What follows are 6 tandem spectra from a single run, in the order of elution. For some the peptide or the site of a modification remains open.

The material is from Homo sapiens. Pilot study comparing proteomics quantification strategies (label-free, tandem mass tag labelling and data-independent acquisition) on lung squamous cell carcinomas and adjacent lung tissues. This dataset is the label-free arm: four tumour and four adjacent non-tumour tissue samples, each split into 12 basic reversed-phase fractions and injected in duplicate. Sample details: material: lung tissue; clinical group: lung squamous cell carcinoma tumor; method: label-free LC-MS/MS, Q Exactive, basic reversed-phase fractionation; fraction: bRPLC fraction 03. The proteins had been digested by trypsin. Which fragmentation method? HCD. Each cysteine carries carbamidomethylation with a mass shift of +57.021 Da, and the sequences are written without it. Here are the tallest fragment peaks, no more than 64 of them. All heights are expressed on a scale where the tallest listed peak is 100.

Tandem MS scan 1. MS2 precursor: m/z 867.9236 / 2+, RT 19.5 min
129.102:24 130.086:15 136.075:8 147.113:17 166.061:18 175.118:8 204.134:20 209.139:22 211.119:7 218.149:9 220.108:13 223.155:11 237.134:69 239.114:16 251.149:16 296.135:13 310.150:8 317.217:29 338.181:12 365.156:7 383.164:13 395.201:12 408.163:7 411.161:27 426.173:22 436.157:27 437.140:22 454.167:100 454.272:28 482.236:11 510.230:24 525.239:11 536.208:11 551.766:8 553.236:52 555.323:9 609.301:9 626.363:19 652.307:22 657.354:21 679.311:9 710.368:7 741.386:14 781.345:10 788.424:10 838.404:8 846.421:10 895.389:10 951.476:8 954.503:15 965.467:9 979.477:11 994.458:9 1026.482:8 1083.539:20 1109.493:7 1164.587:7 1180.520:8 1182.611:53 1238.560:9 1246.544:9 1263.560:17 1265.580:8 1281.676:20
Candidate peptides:
  (+43.01)-DGTHVVENVDATHIGK	99%
Error: -0.4 ppm; Matched intensity: 71%; Bond coverage: 12 of 15; Neutral mass: 1733.833 Da; Order not fixed by the main ion series: D1-H4
Peak identities:
- y1, 147.113
- y2, 204.134
- y3, 317.217
- y4, 454.272
- y5, 555.323
- y6, 626.363
- y7, 741.386
- y9, 954.503
- y10, 1083.539
- y11, 1182.611
- y12, 1281.676
- b4, 454.167
- b5, 553.236
- b6, 652.307
- b7, 781.345
- b8, 895.389
- b9, 994.458
- b10, 1109.493
- b11, 1180.520
- y1-H2O, 129.102
- y1-NH3, 130.086
- y11-H2O, 1164.587
- b4-H2O, 436.157
- b12-H2O, 1263.560
- a4, 426.173
- a5, 525.239
- internal HV-CO, 209.139
- internal TH-CO, 211.119
- internal HI-CO, 223.155
- internal HV, 237.134
- internal TH, 239.114
- internal HI, 251.149
- internal GTH, 296.135
- internal ATH, 310.150
- internal THV, 338.181
- internal GTHV, 395.201

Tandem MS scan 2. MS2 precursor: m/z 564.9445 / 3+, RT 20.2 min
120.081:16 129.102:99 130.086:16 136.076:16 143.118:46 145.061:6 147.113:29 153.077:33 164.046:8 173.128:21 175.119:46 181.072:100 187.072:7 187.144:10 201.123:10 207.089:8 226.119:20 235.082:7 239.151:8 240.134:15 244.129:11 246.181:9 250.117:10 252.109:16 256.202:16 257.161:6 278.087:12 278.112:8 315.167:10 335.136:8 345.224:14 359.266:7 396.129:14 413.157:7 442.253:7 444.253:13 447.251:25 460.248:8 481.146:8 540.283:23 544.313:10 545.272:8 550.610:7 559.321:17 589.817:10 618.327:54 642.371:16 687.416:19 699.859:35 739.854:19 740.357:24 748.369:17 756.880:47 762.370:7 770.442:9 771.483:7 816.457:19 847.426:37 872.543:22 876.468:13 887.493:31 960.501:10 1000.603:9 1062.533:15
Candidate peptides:
  (+43.01)-HNYGVGESFTVQRR	99%
Error: -0.7 ppm; Matched intensity: 41%; Bond coverage: 7 of 13; Neutral mass: 1691.812 Da; Order not fixed by the main ion series: G6-E7, S8-R13
Peak identities:
- y1, 175.119
- y7 2+, 447.251
- y9 2+, 540.283
- y10 2+, 589.817
- y11 2+, 618.327
- y12 2+, 699.859
- y13 2+, 756.880
- b1, 181.072
- y3-NH3, 442.253
- y5-NH3, 642.371
- y7-NH3, 876.468
- y9-NH3, 1062.533
- y13-NH3 2+, 748.369
- b2-NH3, 278.087
- a1, 153.077
- internal NYG, 335.136
- immonium F, 120.081
- immonium Y, 136.076

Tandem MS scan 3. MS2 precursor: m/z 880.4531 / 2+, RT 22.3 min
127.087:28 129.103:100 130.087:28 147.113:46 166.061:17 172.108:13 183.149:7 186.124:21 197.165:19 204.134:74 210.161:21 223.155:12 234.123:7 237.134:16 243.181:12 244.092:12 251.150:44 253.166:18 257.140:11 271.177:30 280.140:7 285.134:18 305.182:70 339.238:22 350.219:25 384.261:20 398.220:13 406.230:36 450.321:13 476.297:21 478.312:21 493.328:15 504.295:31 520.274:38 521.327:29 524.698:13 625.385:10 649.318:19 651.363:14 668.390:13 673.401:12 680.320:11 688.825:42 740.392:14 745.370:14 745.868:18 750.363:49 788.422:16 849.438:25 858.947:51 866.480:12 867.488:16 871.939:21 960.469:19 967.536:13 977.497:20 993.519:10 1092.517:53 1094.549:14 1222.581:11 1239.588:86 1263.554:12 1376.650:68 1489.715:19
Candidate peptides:
  (+43.01)-KVLHFDQVTENTTGK	99%
Error: +0.9 ppm; Matched intensity: 76%; Bond coverage: 14 of 14; Neutral mass: 1758.892 Da; Order not fixed by the main ion series: none
Peak identities:
- y1, 147.113
- y2, 204.134
- y3, 305.182
- y4, 406.230
- y5, 520.274
- y6, 649.318
- y7, 750.363
- y8, 849.438
- y9, 977.497
- y10, 1092.517
- y11, 1239.588
- y12, 1376.650
- y12 2+, 688.825
- y13, 1489.715
- y13 2+, 745.370
- b1, 172.108
- b2, 271.177
- b3, 384.261
- b4, 521.327
- b5, 668.390
- y1-H2O, 129.103
- y1-NH3, 130.087
- y2-H2O, 186.124
- y9-NH3, 960.469
- y12-NH3 2+, 680.320
- b2-H2O, 253.166
- b4-NH3, 504.295
- b5-NH3, 651.363
- b8-NH3, 993.519
- a2, 243.181
- a4, 493.328
- prec-NH3 2+, 871.939
- internal LH-CO, 223.155
- internal DQ, 244.092
- internal LH, 251.150
- internal HF-CO, 257.140
- internal HF, 285.134
- internal VLH, 350.219
- internal LHF, 398.220
- y13 2+ isotope, 745.868

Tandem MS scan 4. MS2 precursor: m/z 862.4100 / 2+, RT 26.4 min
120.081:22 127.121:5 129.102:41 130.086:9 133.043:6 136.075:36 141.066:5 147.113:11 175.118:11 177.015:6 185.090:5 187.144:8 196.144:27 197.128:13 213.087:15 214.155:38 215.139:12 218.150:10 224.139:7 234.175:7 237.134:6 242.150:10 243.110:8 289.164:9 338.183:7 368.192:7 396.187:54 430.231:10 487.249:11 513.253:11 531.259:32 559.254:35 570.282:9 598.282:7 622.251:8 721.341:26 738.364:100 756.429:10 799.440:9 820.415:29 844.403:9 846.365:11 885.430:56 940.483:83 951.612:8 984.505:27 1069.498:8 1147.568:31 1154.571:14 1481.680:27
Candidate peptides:
  QLGGGYYVFPGASHNR via the M+1 peak	80%
  Q(+0.98)LGGGYYVFPGASHNR	10%
The extra dalton could be deamidation or an isotope peak.
Neutral mass: 1722.805 Da (M+1 peak)
Peak identities, assuming the first:
- y1, 175.118
- y2, 289.164
- y4, 513.253
- y7, 738.364
- y8, 885.430
- y9, 984.505
- y10, 1147.568
- y14, 1481.680
- b2, 242.150
- b2-H2O, 224.139
- b4-H2O, 338.183
- b5-NH3, 396.187
- b6-NH3, 559.254
- b7-H2O, 721.341
- b8-H2O, 820.415
- a2, 214.155
- immonium F, 120.081
- immonium Y, 136.075

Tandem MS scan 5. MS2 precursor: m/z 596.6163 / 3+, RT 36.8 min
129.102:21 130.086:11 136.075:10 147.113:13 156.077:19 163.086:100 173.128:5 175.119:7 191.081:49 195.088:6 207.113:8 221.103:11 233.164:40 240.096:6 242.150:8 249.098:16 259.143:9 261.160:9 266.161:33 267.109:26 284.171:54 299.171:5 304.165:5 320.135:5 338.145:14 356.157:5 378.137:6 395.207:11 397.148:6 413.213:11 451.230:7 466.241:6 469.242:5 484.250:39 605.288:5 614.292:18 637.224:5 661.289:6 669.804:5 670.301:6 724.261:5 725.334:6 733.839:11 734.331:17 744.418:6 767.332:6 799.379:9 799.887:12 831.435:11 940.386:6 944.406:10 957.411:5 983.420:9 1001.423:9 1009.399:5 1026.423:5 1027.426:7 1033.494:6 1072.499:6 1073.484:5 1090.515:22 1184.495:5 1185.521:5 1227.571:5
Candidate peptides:
  (+43.01)-FLQEHGSDSFLAEHK	99%
Error: -0.2 ppm; Matched intensity: 80%; Bond coverage: 11 of 14; Neutral mass: 1786.827 Da; Order not fixed by the main ion series: Q3-E4, S7-D8, S9-F10
Peak identities:
- y1, 147.113
- y2, 284.171
- y3, 413.213
- y3 2+, 207.113
- y4, 484.250
- y5 2+, 299.171
- y7, 831.435
- y9, 1033.494
- y10, 1090.515
- y11, 1227.571
- y11 2+, 614.292
- y14 2+, 799.379
- b1, 191.081
- b2, 304.165
- b8, 957.411
- y1-H2O, 129.102
- y1-NH3, 130.086
- y2-H2O, 266.161
- y3-H2O, 395.207
- y4-H2O, 466.241
- y10-H2O, 1072.499
- y10-NH3, 1073.484
- y11-H2O 2+, 605.288
- y12-H2O 2+, 669.804
- y12-NH3 2+, 670.301
- y13-H2O 2+, 733.839
- y13-NH3 2+, 734.331
- b8-NH3, 940.386
- b9-H2O, 1026.423
- a1, 163.086
- internal HG, 195.088
- internal FL-CO, 233.164
- internal LQ, 242.150
- internal EH-H2O, 249.098
- internal FL, 261.160
- internal EH, 267.109
- internal AEH-H2O, 320.135
- internal AEH, 338.145
- internal HGSD, 397.148
- internal LAEH, 451.230
- y14 2+ isotope, 799.887

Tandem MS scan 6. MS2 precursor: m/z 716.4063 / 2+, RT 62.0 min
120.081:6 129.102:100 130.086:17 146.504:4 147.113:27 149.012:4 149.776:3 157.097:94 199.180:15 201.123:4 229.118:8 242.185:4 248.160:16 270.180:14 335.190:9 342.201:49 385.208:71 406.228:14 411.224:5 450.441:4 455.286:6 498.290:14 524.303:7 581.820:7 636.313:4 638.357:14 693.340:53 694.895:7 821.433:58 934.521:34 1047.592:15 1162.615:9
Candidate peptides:
  (+43.01)-ILDLLKGTEASTK	99%
Error: -0.0 ppm; Matched intensity: 94%; Bond coverage: 11 of 12; Neutral mass: 1430.798 Da; Order not fixed by the main ion series: T8-E9
Peak identities:
- y1, 147.113
- y2, 248.160
- y3, 335.190
- y4, 406.228
- y6, 636.313
- y7, 693.340
- y8, 821.433
- y8 2+, 411.224
- y9, 934.521
- y10, 1047.592
- y10 2+, 524.303
- y11, 1162.615
- y11 2+, 581.820
- y12 2+, 638.357
- b1, 157.097
- b2, 270.180
- b3, 385.208
- b4, 498.290
- y1-NH3, 130.086
- a1, 129.102
- a2, 242.185
- internal LD-CO, 201.123
- internal LD, 229.118
- internal LDL, 342.201
- internal LDLL, 455.286